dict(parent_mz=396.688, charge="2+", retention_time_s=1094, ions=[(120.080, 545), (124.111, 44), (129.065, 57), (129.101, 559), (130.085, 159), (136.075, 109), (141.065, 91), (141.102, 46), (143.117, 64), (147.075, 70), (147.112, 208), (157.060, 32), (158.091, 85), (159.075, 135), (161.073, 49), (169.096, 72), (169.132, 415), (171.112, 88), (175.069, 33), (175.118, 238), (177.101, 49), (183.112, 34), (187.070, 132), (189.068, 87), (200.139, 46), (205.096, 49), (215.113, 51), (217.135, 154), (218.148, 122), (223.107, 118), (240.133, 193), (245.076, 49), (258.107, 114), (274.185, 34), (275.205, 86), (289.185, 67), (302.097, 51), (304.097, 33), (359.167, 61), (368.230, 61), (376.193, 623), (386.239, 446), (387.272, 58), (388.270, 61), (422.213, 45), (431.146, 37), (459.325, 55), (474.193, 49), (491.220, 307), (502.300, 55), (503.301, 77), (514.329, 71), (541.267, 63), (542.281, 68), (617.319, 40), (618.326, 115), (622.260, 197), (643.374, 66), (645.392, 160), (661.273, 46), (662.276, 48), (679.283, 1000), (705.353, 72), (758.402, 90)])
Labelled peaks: 175.12 y1+ +R; 376.19 y4+ +GSG; 491.22 y5+ +D; 622.26 y6+ +M; 679.28 y7+ +G; 171.11 b2+ +IG; 158.09 y1-NH3+; 215.11 y2-NH3+; 359.17 y4-NH3+; 661.27 y7-H2O+; 143.12 a2+; 304.10 int. GMD
Hits:
* IGMDGSGR (secure, 99%)
Chemical formula: C30H53N11O12S; Calculated monoisotopic mass: 791.3596 Da; Taxon: Mus musculus; Order not shown by the fragments: G5-G7

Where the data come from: The sample analysed here came from Mus musculus. The study asks how amino acids regulate ammonia removal and shows that SIRT4 removes lysine carbamylation from ornithine transcarbamylase (OTC K307) to inactivate it. These two runs are carbamyl-lysine-enriched peptide analyses of mouse liver, used to screen for carbamylated proteins. The sample: material: liver; extract: carbamyl-lysine peptide immunoenrichment. Digestion protease: trypsin. The fragmentation method was HCD, and the measurements were made on Orbitrap Fusion Lumos.